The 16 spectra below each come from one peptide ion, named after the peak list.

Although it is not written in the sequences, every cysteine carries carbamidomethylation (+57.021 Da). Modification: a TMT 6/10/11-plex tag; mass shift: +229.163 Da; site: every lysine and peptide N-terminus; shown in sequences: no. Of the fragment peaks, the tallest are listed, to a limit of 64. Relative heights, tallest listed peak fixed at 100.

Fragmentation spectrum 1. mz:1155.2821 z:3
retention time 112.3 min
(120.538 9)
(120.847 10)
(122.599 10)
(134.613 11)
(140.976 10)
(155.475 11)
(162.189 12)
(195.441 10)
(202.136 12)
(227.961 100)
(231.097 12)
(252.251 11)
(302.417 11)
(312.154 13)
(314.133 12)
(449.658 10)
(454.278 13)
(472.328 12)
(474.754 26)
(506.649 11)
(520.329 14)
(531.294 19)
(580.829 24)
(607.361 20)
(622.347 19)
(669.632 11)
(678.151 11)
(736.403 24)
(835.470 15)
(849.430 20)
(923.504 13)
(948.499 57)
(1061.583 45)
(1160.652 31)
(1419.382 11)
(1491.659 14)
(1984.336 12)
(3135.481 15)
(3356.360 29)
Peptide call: VNYENVIVTEITETLTFFAQSVESGSK (strong)
Annotation: 520.329: y3, 607.361: y4, 736.403: y5, 835.470: y6, 849.430: b5, 948.499: b6, 1061.583: b7, 1160.652: b8

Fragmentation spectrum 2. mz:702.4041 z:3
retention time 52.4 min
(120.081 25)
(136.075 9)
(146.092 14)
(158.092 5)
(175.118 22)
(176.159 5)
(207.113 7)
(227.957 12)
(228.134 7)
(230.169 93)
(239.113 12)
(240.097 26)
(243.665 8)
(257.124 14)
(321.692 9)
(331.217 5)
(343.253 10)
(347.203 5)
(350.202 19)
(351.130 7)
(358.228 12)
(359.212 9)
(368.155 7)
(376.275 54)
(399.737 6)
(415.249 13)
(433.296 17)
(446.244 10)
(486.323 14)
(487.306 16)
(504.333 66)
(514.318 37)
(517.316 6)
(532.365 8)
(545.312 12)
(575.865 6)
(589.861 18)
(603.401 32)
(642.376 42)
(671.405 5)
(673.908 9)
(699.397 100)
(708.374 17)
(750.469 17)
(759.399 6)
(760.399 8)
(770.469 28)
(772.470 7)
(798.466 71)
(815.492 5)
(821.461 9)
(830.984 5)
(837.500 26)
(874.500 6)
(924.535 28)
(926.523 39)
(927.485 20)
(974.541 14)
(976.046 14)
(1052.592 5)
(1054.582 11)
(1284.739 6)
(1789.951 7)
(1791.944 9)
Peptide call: ESVYIKPAPVSETAR (very strong)
Annotation: 136.075: imm(Y), 158.092: y1-NH3, 175.118: y1, 230.169: cleaved tag, 331.217: a1, 347.203: y3, 359.212: b1, 446.244: b2, 517.316: a3, 545.312: b3, 589.861: b6^2, 673.908: b8^2, 708.374: b4, 759.399: y7, 821.461: b5, 927.485: y9, 1284.739: y10

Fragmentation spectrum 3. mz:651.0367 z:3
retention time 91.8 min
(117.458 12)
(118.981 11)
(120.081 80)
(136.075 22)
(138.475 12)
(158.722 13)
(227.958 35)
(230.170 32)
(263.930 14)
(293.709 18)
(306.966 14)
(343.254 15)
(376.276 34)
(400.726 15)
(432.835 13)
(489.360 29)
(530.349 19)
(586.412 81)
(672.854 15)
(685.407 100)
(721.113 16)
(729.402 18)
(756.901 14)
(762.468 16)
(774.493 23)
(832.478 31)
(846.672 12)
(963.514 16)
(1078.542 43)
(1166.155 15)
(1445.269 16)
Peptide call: IVQDFMDVSTPLK (very strong)
Annotation: 120.081: imm(F), 230.170: cleaved tag, 293.709: y3^2, 343.254: b1, 376.276: y1, 489.360: y2, 586.412: y3, 685.407: b4, 774.493: y5, 832.478: b5, 963.514: b6, 1078.542: b7

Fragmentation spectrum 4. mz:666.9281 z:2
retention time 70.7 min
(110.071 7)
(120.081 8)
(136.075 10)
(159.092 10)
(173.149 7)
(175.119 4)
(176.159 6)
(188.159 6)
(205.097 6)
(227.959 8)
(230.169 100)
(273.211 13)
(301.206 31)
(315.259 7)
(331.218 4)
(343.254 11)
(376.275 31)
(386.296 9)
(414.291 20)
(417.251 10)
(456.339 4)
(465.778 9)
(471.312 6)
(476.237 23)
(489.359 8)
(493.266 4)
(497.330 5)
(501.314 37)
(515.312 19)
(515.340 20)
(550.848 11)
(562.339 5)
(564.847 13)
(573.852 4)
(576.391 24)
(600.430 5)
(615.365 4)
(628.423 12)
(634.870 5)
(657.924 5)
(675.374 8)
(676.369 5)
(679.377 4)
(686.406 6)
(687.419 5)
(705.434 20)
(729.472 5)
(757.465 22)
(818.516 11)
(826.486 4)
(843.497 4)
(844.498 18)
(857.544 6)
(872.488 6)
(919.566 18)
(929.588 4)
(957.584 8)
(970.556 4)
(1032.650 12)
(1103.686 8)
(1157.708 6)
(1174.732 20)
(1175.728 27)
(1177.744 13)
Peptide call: ALTLESLK (very strong)
Annotation: 230.169: cleaved tag, 273.211: a1, 301.206: b1, 376.275: y1, 386.296: a2, 414.291: b2, 489.359: y2, 497.330: b3-H2O, 515.340: b3, 576.391: y3, 600.430: a4, 628.423: b4, 657.924: precursor-H2O^2, 687.419: y4-H2O, 705.434: y4, 729.472: a5, 757.465: b5, 818.516: y5, 826.486: b6-H2O, 844.498: b6, 919.566: y6, 929.588: a7, 957.584: b7, 1032.650: y7

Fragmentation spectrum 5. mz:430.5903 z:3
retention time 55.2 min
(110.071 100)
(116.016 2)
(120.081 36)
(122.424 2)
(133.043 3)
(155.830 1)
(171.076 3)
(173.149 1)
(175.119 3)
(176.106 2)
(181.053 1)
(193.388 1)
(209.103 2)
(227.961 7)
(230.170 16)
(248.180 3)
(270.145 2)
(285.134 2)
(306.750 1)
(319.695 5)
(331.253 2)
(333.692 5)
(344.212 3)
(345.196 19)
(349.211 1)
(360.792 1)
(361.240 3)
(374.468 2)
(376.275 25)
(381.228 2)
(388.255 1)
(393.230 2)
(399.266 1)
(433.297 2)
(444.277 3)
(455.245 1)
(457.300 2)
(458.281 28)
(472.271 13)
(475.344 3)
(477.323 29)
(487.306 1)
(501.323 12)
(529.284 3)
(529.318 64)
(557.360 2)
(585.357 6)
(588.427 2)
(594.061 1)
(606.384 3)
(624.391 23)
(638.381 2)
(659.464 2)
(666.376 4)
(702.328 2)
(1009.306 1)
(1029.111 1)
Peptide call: DLAHFTK (very strong)
Annotation: 110.071: imm(H), 120.081: imm(F), 209.103: int. AH, 230.170: cleaved tag, 285.134: int. HF, 333.692: b4^2, 345.196: b1, 376.275: y1, 381.228: y4^2, 458.281: b2, 477.323: y2, 501.323: a3, 529.318: b3, 606.384: y3-H2O, 624.391: y3, 638.381: a4, 666.376: b4

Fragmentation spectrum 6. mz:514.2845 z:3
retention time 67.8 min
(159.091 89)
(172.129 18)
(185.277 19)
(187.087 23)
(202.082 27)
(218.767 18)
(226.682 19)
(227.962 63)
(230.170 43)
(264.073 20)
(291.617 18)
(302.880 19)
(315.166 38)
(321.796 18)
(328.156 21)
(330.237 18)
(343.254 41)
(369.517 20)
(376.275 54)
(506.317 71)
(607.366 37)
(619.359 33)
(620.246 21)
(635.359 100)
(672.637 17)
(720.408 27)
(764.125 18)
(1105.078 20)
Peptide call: LYEWTNEK (very strong)
Annotation: 159.091: imm(W), 230.170: cleaved tag, 343.254: b1, 376.275: y1, 506.317: b2, 607.366: a3, 619.359: y3, 635.359: b3, 720.408: y4

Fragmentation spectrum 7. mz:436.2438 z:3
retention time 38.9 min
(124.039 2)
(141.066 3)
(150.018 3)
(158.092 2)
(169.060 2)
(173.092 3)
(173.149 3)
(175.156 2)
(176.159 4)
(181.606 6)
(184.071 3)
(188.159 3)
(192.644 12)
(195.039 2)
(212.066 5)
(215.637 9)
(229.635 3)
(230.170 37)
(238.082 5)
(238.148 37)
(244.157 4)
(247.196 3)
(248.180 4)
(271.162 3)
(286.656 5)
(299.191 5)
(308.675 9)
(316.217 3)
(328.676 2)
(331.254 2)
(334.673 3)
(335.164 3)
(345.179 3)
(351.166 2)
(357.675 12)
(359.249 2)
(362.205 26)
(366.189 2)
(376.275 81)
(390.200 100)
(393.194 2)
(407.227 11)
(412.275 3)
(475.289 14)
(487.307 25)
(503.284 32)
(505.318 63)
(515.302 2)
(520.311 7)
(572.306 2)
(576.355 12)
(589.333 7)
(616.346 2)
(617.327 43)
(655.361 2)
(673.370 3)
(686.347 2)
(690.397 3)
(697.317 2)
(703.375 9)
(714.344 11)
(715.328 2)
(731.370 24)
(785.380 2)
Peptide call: CINNAEK (very strong)
Annotation: 230.170: cleaved tag, 244.157: y2-H2O^2, 359.249: y1-NH3, 362.205: a1, 376.275: y1, 390.200: b1, 475.289: a2, 487.307: y2-H2O, 503.284: b2, 505.318: y2, 576.355: y3, 589.333: a3, 617.327: b3, 673.370: y4-NH3, 690.397: y4, 703.375: a4, 714.344: b4-NH3, 731.370: b4, 785.380: b5-NH3

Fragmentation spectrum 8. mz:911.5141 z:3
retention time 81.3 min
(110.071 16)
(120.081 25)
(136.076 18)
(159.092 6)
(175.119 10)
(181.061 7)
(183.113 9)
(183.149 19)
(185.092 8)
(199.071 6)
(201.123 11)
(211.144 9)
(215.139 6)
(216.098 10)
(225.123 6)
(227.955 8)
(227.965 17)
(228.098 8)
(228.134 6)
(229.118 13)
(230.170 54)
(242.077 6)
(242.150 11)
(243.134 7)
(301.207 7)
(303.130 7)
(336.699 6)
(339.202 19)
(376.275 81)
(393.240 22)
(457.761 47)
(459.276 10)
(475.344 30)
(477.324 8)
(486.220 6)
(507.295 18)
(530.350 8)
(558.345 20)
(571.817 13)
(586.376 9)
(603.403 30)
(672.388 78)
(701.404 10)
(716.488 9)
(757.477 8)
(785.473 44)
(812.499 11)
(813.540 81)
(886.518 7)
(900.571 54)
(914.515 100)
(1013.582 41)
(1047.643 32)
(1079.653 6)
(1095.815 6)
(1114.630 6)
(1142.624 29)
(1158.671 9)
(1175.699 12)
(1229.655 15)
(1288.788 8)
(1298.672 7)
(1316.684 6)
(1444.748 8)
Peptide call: AGTVNIEVESSQLQFSPLQVK (very strong)
Annotation: 120.081: imm(F), 183.113: int. TV-H2O, 183.149: int. PL-CO, 185.092: int. SP, 201.123: int. TV, 211.144: int. PL, 215.139: int. IE-CO, 216.098: int. SQ, 225.123: int. IE-H2O, 228.134: int. NI, 229.118: int. EV, 230.170: cleaved tag, 242.150: int. QL, 243.134: int. IE, 301.207: b1, 303.130: int. SSQ, 339.202: int. PLQ, 376.275: y1, 459.276: b3, 475.344: y2, 530.350: a4, 558.345: b4, 586.376: y3-NH3, 603.403: y3, 672.388: b5, 716.488: y4, 757.477: a6, 785.473: b6, 813.540: y5, 886.518: a7, 900.571: y6, 914.515: b7, 1013.582: b8, 1047.643: y7, 1114.630: a9, 1142.624: b9, 1158.671: y8-NH3, 1175.699: y8, 1229.655: b10, 1288.788: y9, 1298.672: b11-H2O, 1316.684: b11, 1444.748: b12

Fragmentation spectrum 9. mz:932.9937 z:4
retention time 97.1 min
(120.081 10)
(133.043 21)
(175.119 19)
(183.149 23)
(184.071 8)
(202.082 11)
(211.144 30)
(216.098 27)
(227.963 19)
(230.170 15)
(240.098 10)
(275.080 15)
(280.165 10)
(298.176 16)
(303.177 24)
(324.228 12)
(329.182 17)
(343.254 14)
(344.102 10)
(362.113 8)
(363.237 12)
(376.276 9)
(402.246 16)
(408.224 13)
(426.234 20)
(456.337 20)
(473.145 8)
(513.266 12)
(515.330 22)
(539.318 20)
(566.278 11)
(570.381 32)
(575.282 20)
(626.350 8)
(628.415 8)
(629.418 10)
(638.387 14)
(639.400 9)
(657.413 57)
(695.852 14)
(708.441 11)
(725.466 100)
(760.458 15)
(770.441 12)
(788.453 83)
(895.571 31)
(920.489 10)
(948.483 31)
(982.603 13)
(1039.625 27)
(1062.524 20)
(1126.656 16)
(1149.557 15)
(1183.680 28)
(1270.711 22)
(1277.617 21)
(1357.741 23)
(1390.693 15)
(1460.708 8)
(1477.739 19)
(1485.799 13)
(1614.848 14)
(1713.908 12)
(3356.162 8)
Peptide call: LINSMCNSQLSPLSQLVEQSSGSGSGLPLLVQR (very strong)
Annotation: 133.043: imm(C(cam)), 175.119: y1, 183.149: int. PL-CO, 184.071: int. NS-H2O, 202.082: int. NS, 211.144: int. PL, 216.098: int. SQ, 230.170: cleaved tag, 275.080: int. CN, 280.165: int. LSP-H2O, 298.176: int. LSP, 303.177: y2, 324.228: int. LPL, 329.182: int. SQL, 343.254: b1, 344.102: int. CNS-H2O, 362.113: int. CNS, 363.237: y6^2, 402.246: y3, 426.234: int. QLSP, 456.337: b2, 515.330: y4, 539.318: int. PLSQL, 570.381: b3, 628.415: y5, 629.418: a4, 638.387: int. PLSQLV, 639.400: b4-H2O, 657.413: b4, 708.441: y6-NH3, 725.466: y6, 760.458: a5, 770.441: b5-H2O, 788.453: b5, 895.571: y8, 920.489: a6, 948.483: b6, 982.603: y9, 1039.625: y10, 1062.524: b7, 1126.656: y11, 1149.557: b8, 1183.680: y12, 1270.711: y13, 1277.617: b9, 1357.741: y14, 1390.693: b10, 1460.708: b11-NH3, 1477.739: b11, 1485.799: y15, 1614.848: y16, 1713.908: y17

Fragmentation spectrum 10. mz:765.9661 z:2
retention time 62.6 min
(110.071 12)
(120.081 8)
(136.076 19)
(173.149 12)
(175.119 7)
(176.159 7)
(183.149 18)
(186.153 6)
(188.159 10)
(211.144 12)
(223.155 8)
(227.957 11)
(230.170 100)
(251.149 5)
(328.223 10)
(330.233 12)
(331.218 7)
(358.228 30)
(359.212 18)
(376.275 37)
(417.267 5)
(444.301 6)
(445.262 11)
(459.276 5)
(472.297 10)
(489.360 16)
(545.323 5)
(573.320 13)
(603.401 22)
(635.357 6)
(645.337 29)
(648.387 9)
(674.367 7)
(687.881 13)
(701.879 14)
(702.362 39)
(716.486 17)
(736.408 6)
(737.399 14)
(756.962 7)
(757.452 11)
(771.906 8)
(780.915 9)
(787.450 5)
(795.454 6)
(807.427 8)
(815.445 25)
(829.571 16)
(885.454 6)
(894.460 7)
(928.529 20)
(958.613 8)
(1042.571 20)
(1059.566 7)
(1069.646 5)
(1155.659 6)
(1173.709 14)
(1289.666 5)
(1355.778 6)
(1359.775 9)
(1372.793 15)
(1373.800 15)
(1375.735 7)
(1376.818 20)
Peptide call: QSQELLNLK (very strong)
Annotation: 230.170: cleaved tag, 330.233: a1, 358.228: b1, 376.275: y1, 417.267: a2, 445.262: b2, 489.360: y2, 545.323: a3, 573.320: b3, 603.401: y3, 674.367: a4, 702.362: b4, 716.486: y4, 756.962: precursor-H2O^2, 757.452: precursor-NH3^2, 787.450: a5, 815.445: b5, 829.571: y5, 928.529: b6, 958.613: y6, 1042.571: b7, 1069.646: y7-NH3, 1155.659: b8, 1173.709: y8

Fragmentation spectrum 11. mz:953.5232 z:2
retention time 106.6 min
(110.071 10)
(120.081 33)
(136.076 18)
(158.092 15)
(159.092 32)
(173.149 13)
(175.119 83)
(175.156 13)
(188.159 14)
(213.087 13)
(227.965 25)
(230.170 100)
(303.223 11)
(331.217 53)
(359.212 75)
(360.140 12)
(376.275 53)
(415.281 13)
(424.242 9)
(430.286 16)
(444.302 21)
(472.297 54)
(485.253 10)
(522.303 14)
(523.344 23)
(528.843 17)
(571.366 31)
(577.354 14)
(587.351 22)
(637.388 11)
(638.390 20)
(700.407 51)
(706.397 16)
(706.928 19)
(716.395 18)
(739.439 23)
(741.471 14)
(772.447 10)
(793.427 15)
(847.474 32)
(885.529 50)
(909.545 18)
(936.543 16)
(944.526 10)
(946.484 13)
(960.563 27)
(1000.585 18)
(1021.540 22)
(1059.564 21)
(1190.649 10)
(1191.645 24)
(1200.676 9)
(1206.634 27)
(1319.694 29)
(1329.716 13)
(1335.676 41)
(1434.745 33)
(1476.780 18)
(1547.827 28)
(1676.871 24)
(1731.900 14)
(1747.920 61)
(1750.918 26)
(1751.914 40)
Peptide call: ELVEFLTEEIVAER (very strong)
Annotation: 120.081: imm(F), 158.092: y1-NH3, 175.119: y1, 230.170: cleaved tag, 331.217: a1, 359.212: b1, 360.140: int. TEE, 444.302: a2, 472.297: b2, 571.366: b3, 587.351: y5, 700.407: b4, 716.395: y6, 847.474: b5, 946.484: y8, 960.563: b6, 1059.564: y9, 1190.649: b8, 1206.634: y10, 1319.694: b9, 1335.676: y11, 1434.745: y12, 1547.827: y13

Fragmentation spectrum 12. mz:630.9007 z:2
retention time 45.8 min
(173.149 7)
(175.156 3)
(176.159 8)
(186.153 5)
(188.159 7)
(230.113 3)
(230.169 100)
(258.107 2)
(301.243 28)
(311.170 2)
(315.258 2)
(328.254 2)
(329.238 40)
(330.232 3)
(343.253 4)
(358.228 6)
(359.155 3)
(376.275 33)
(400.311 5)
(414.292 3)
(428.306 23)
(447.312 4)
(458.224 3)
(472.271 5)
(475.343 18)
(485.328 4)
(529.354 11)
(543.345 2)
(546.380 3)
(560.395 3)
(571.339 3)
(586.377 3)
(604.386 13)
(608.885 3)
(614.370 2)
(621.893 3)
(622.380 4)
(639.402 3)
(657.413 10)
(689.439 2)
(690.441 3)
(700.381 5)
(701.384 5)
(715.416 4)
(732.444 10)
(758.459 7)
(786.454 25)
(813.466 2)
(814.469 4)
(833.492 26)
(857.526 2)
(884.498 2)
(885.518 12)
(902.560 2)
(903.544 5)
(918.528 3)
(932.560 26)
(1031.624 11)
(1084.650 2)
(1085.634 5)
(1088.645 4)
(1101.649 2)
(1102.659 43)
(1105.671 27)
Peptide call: VVTQEVK (very strong)
Annotation: 230.113: int. TQ, 230.169: cleaved tag, 258.107: int. QE, 301.243: a1, 329.238: b1, 359.155: int. TQE, 376.275: y1, 400.311: a2, 428.306: b2, 458.224: int. VTQE, 475.343: y2, 529.354: b3, 586.377: y3-H2O, 604.386: y3, 621.893: precursor-H2O^2, 622.380: precursor-NH3^2, 639.402: b4-H2O, 657.413: b4, 715.416: y4-NH3, 732.444: y4, 758.459: a5, 786.454: b5, 833.492: y5, 857.526: a6, 885.518: b6, 932.560: y6

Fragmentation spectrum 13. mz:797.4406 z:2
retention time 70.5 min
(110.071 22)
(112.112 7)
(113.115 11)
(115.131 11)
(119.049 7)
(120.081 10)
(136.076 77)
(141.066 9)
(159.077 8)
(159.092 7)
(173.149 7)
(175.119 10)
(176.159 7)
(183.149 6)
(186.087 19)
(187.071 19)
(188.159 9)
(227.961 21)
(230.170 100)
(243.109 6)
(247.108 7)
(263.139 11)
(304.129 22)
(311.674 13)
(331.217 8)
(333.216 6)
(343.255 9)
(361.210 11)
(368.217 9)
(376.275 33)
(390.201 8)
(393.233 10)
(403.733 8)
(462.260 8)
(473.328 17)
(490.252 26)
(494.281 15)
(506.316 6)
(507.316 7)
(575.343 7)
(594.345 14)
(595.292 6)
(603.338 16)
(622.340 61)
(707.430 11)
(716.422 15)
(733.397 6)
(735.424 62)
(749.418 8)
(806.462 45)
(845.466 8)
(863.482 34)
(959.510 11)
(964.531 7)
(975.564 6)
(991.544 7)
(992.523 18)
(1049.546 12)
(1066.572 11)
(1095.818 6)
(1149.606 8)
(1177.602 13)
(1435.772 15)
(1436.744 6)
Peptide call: MELLENQMK (very strong)
Annotation: 230.170: cleaved tag, 333.216: a1, 361.210: b1, 376.275: y1, 462.260: a2, 490.252: b2, 507.316: y2, 575.343: a3, 603.338: b3, 716.422: b4, 749.418: y4, 845.466: b5, 959.510: b6, 991.544: y6

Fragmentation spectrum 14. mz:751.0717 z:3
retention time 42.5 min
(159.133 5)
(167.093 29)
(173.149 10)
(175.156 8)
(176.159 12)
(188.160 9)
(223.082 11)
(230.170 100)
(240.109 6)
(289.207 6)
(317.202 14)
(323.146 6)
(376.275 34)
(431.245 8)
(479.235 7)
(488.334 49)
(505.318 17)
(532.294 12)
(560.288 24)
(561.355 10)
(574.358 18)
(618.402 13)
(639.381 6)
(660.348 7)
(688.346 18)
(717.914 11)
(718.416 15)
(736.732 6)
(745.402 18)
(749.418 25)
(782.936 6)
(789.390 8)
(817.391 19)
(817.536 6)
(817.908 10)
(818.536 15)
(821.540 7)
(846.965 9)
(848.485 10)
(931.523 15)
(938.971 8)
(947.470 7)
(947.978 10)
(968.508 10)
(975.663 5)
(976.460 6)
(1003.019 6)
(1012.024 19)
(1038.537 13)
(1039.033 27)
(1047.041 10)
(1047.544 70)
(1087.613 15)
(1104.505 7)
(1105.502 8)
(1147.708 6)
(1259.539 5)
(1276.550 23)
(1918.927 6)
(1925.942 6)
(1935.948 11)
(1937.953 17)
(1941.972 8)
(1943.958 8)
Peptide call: SNEQEGTEGDKIEK (very strong)
Annotation: 230.170: cleaved tag, 289.207: a1, 317.202: b1, 376.275: y1, 431.245: b2, 488.334: y4^2, 505.318: y2, 532.294: a3, 560.288: b3, 574.358: y6^2, 618.402: y3, 660.348: a4, 688.346: b4, 717.914: y9^2, 718.416: y9^2 13C, 745.402: precursor-NH3^3, 789.390: a5, 817.391: b5, 975.663: y4, 1104.505: b8, 1105.502: b8 13C, 1147.708: y6, 1276.550: b10

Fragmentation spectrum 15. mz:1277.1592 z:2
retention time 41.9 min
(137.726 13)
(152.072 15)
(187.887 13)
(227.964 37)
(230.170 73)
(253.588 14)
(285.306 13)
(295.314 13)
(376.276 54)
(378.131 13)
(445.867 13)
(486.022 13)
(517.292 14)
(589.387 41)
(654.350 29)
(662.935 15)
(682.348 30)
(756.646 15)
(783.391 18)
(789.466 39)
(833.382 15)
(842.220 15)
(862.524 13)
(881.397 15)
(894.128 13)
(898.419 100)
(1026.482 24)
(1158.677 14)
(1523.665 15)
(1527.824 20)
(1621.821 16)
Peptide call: SNNHTDQPSGQQQLAENVK (strong)
Annotation: 230.170: cleaved tag, 376.276: y1, 517.292: a3, 589.387: y3, 654.350: a4, 682.348: b4, 783.391: b5, 789.466: y5, 881.397: b6-NH3, 898.419: b6, 1026.482: b7, 1158.677: y8, 1527.824: y12

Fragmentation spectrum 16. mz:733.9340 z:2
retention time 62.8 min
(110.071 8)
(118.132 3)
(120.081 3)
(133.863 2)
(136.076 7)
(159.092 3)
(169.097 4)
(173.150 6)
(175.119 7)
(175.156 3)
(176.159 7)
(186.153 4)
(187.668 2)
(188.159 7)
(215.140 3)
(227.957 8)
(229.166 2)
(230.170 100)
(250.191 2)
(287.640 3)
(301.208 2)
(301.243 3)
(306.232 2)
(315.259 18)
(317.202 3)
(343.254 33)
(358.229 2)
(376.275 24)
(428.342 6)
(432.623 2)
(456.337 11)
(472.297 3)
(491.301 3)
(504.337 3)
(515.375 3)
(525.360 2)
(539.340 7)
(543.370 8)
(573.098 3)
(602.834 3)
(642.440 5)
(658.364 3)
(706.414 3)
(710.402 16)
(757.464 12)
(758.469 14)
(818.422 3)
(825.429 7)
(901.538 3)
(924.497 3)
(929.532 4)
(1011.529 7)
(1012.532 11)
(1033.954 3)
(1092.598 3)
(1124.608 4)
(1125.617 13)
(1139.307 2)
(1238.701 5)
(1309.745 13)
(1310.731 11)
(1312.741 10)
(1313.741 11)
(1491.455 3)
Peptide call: LISVDGNYK (very strong)
Annotation: 136.076: imm(Y), 230.170: cleaved tag, 315.259: a1, 343.254: b1, 376.275: y1, 428.342: a2, 456.337: b2, 515.375: a3, 525.360: b3-H2O, 539.340: y2, 543.370: b3, 642.440: b4, 710.402: y4, 757.464: b5, 825.429: y5, 924.497: y6, 1011.529: y7, 1124.608: y8

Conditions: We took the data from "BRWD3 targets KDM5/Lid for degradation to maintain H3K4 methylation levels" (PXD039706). Sampled organism(s): Drosophila melanogaster. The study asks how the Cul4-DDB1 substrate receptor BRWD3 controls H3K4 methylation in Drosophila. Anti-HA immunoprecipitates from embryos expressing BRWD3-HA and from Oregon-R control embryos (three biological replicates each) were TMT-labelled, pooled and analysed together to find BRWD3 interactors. Recorded for this sample: material: embryos; time: 18-24 h after egg laying; extract: anti-HA immunoprecipitation; mixed conditions: BRWD3-HA IP and Oregon-R control IP, 3 replicates each. Proteolytic enzyme: trypsin. Fragmentation was carried out by HCD, with Orbitrap Fusion as the instrument.